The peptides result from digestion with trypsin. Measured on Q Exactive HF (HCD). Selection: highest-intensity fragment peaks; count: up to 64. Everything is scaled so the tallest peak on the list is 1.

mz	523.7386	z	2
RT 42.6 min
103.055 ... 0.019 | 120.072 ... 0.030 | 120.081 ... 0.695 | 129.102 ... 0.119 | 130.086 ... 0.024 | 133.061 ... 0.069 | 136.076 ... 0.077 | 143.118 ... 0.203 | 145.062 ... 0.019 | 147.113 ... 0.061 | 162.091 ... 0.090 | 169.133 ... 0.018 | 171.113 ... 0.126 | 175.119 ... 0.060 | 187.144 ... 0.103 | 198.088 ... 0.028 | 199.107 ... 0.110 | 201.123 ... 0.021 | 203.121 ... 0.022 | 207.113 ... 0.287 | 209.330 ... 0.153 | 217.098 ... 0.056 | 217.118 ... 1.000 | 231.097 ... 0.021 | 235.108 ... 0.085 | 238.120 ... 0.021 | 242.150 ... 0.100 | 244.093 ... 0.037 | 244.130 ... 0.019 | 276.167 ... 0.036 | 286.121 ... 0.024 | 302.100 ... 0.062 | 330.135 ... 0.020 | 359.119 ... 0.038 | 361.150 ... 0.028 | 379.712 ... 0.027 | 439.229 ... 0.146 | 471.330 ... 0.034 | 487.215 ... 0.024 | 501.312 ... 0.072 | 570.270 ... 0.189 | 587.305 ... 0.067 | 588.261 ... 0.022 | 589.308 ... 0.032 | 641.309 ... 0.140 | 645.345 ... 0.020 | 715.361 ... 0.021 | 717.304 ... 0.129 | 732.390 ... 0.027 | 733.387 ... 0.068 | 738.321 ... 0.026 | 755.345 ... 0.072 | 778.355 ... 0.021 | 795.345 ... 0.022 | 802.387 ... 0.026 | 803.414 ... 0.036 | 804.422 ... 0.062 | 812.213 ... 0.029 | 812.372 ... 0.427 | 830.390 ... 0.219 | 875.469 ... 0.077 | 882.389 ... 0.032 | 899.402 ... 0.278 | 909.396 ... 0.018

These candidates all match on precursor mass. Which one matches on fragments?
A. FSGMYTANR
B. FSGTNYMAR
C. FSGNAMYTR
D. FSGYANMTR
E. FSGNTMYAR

Answer: C, FSGNAMYTR.

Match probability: 0.99
Explained peaks: imm F (120.08), y7 (812.37), a2 (207.11), y8 (899.40), y4 (570.27), y3 (439.23), y5 (641.31), b2 (235.11), imm Y (136.08), y6 (755.35), y1 (175.12), b2-H2O (217.10), y2 (276.17), y8-NH3 (882.39), y6-NH3 (738.32), y7-NH3 (795.35), internal SG (145.06)